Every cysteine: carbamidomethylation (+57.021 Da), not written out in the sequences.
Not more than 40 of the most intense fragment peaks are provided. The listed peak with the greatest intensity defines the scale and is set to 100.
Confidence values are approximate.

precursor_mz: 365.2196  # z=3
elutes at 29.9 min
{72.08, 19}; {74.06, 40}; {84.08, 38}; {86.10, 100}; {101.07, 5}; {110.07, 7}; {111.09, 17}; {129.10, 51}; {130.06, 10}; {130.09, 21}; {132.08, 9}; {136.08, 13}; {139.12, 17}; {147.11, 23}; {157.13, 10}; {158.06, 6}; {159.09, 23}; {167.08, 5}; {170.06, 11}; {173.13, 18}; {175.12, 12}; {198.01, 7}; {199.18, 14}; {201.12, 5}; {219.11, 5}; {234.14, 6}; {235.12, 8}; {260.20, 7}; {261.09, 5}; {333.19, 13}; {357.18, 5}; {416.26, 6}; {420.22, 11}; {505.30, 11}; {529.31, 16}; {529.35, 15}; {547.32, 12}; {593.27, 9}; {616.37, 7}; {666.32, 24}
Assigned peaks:
y1 +K	147.11
y1^2+	74.06
y2 +S	234.14
y1-H2O	129.10
y1-NH3	130.09
Imm-V	72.08
Imm-K-NH3	84.08
Imm-L/I	86.10
Imm-H	110.07
Imm-W	159.09
Assignment: WIKPHVVSK
P(correct): 0.75
Measured neutral mass: 1092.637 Da

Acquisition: Organism(s): Schistosoma mansoni. Conditions of this sample: material: esophageal fragment of adult worm; time: adult, 45 days after mouse infection. The proteins had been digested by trypsin. For these measurements the instrument was Q Exactive HF.